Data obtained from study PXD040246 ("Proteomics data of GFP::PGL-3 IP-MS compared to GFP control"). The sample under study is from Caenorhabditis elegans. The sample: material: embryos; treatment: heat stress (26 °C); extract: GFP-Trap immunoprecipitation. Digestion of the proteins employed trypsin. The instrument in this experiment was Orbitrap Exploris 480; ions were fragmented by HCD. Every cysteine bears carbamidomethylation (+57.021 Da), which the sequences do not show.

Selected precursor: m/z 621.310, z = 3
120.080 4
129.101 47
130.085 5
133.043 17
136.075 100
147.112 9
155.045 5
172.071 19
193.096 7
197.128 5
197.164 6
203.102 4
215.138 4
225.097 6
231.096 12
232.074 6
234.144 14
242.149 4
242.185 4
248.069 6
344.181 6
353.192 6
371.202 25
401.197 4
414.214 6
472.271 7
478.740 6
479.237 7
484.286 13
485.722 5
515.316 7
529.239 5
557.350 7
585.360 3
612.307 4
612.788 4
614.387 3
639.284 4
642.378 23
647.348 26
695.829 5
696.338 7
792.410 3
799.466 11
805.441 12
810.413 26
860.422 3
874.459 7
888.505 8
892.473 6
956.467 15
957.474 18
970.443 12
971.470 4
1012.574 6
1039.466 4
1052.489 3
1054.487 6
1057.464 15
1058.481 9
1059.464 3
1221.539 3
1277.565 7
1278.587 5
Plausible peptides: {"KITEIGYSCYYIHSK": "confident, 99%"}
Formula: C85H128N20O25S | Calculated monoisotopic mass: 1860.9080 Da | Bond coverage: 12 of 14 | From protein: ATP-dependent RNA helicase cgh-1 (cgh-1, Q95YF3) | Measured neutral mass: 1860.908 Da
What each peak is: 136.08 [imm. Y], 129.10 [y1-H2O], 647.35 [y5], 810.41 [y6], 371.20 [y3], 642.38 [b6], 133.04 [imm. C(cam)], 1057.46 [y8], 234.14 [y2], 484.29 [y4], 970.44 [y7], 805.44 [b7], 231.10 [internal TE], 147.11 [y1], 472.27 [b4], 1277.57 [y10], 874.46 [b8-H2O], 248.07 [internal SC], 414.21 [internal YIH], 353.19 [y3-H2O], 225.10 [internal HS], 344.18 [internal ITE], 892.47 [b8], 695.83 [y11²⁺], 130.09 [y1-NH3], 529.24 [y8²⁺], 485.72 [y7²⁺], 197.13 [internal IT-H2O], 215.14 [internal IT], 242.19 [b2], 639.28 [y10²⁺], 1039.47 [y8-H2O], 203.10 [internal TE-CO], 1052.49 [b9], 614.39 [a6], 585.36 [b5], 792.41 [y6-H2O]